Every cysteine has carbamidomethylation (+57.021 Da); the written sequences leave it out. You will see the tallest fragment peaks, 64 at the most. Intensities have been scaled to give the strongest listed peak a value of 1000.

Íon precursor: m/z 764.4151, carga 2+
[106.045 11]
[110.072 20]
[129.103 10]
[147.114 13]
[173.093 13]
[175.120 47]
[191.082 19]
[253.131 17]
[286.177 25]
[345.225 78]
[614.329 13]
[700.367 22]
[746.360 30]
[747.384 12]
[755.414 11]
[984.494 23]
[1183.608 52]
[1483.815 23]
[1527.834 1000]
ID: TALLQSSGRPGDVAR
Conf.: 90%
PTMs: none | Molecular formula: C63H110N22O22 | Mass error: -0.6 ppm | Bonds covered: 5 of 14 | Observed mass: 1526.816 Da | Order taken from the database: T1-A2, L4-R9, P10-D12, V13-A14
Annotated peaks:
p: 1527.834
y3: 345.225
b12: 1183.608
y1: 175.120
b3: 286.177
y10-NH3: 984.494
b2: 173.093
y6: 614.329
p-H2O 2+: 755.414

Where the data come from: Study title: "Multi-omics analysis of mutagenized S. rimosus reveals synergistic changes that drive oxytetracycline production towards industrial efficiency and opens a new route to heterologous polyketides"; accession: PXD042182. Sample from Streptomyces rimosus subsp. rimosus. Protease used: trypsin. Instrument = Q Exactive HF. Fragment m/z values are singly charged equivalents where a charge could be assigned, and as recorded otherwise.